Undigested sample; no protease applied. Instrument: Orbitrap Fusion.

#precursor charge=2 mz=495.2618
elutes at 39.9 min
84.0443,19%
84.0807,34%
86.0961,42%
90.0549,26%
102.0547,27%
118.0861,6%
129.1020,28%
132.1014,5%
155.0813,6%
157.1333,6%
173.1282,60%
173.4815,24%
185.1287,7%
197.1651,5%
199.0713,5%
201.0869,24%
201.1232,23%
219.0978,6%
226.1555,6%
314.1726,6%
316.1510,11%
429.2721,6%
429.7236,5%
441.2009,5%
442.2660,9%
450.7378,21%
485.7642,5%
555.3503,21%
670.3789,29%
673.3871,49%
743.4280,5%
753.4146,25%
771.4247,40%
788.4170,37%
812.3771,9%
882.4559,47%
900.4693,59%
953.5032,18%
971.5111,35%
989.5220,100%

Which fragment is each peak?
y(1) at 90.0549, y(2) at 219.0978, b(4) at 442.2660, b(5) at 555.3503, b(6) at 670.3789, b(7) at 771.4247, b(8) at 900.4693, b(8)²⁺ at 450.7378, y(2)-H2O at 201.0869, b(7)-H2O at 753.4146, b(8)-H2O at 882.4559, a(7) at 743.4280, p at 989.5220, int(IAE) at 314.1726, imm E-H2O at 84.0443, imm K-NH3 at 84.0807, imm L/I at 86.0961, imm E at 102.0547

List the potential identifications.
KIAELDTEA
Estimated confidence: very strong
Alternative assignments: none

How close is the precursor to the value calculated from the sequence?
Using the theoretical m/z of 495.2611, one obtains an error of +1.4 ppm.

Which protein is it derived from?
Chromodomain-helicase-DNA-binding protein 6 (CHD6, Q8TD26), residues 1028 to 1036.